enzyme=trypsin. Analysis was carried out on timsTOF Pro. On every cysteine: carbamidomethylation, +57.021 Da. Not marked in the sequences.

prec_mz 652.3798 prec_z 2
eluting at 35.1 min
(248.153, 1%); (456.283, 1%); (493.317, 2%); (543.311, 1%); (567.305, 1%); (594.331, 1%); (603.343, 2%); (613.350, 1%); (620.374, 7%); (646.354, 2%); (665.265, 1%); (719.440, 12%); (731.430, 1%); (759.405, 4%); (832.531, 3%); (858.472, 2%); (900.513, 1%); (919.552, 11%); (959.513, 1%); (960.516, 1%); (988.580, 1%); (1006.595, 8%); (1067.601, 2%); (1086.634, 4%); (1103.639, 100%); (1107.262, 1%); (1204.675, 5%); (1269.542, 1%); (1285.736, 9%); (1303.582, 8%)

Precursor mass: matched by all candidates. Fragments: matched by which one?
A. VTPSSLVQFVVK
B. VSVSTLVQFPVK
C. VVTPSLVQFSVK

The answer is A. The matched b and y ions number 8 for A, 1 for B and 1 for C.

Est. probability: 99%
Explained peaks: 620.374 is y5, 719.440 is y6 +V, 832.531 is y7 +L, 919.552 is y8 +S, 1006.595 is y9 +S, 1103.639 is y10 +P, 1204.675 is y11 +T, 959.513 is b9, 603.343 is y5-NH3, 988.580 is y9-H2O, 543.311 is y10-H2O 2+, 594.331 is y11-NH3 2+, 567.305 is b6-H2O, 960.516 is b9 isotope